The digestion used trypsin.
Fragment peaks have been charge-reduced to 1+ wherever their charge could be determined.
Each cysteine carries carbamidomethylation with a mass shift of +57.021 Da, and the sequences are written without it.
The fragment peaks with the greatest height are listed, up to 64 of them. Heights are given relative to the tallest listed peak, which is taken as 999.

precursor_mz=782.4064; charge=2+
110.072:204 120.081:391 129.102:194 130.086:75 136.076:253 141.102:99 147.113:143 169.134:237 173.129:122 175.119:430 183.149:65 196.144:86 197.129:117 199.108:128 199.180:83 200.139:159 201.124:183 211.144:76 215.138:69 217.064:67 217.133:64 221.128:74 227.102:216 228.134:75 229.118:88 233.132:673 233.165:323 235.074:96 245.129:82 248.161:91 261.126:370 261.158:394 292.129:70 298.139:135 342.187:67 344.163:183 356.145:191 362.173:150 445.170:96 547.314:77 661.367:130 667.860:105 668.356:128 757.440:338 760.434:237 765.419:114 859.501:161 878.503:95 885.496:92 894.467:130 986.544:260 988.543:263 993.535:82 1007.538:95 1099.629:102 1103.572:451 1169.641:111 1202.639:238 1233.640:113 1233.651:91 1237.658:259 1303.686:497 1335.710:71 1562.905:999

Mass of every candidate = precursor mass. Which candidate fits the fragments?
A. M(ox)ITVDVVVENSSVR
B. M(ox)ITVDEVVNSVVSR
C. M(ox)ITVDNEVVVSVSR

The answer is B, M(ox)ITVDEVVNSVVSR. Matched b and y ions by option: 7 for A, 11 for B and 8 for C.

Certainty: confident
Fragment matches:
- 175.119: y1
- 197.129: b2-CH4SO
- 233.132: a2
- 261.126: b2
- 344.163: b3-H2O
- 362.173: b3
- 547.314: y5
- 661.367: y6
- 760.434: y7
- 859.501: y8
- 988.543: y9
- 1103.572: y10
- 1202.639: y11
- 1303.686: y12